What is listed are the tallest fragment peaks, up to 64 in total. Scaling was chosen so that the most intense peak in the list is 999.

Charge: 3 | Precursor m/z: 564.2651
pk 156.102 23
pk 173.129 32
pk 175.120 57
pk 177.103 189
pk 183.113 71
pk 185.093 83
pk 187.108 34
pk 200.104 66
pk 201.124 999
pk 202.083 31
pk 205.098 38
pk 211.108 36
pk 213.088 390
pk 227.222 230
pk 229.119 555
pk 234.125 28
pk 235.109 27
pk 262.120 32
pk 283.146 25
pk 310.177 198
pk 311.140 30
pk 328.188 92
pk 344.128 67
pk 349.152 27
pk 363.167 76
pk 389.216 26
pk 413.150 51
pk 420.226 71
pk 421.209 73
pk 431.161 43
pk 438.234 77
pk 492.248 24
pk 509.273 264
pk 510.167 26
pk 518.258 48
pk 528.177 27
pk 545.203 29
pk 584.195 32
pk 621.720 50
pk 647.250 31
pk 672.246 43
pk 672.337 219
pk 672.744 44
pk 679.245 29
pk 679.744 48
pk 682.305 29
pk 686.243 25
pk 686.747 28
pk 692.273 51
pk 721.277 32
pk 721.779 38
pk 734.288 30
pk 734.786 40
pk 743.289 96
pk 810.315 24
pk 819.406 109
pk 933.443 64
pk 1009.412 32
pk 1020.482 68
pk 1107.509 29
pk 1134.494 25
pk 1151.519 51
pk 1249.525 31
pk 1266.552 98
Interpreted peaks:
y2: 310.177
y3: 438.234
y4: 509.273
y5: 672.337
y6: 819.406
y7: 933.443
y8: 1020.482
y9: 1151.519
y10: 1266.552
y11^2: 682.305
b2: 229.119
b3: 328.188
y3-H2O: 420.226
y3-NH3: 421.209
y4-NH3: 492.248
y9-NH3: 1134.494
y10-NH3: 1249.525
b2-H2O: 211.108
a2: 201.124
int PD-CO: 185.093
int AQ: 200.104
int SN: 202.083
int PD: 213.088
int NF-CO: 234.125
int YA: 235.109
int NF: 262.120
int FY-CO: 283.146
int FY: 311.140
int PDM: 344.128
int SNF: 349.152
int YAQ: 363.167
int PDMS: 431.161
int PDMSN: 545.203
int PDMSNF: 692.273
Peptide candidates: {"DLVPDMSNFYAQYK": "99%"}
Mods: none
Bond coverage: 11 of 13
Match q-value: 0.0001
Source protein: Succinate dehydrogenase [ubiquinone] iron-sulfur subunit, mitochondrial (sdhb, A5PL98)
Residues: 137-150
Protein's organism: Danio rerio
Precursor neutral mass: 1689.773 Da

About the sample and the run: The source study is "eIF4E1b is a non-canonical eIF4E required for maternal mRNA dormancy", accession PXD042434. Source species: Danio rerio. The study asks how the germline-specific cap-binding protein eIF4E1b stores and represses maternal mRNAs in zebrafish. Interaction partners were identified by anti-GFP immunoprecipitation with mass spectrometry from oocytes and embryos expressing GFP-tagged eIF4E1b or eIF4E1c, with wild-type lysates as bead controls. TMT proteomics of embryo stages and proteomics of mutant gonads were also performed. Digestion: trypsin. The fragments were produced by HCD.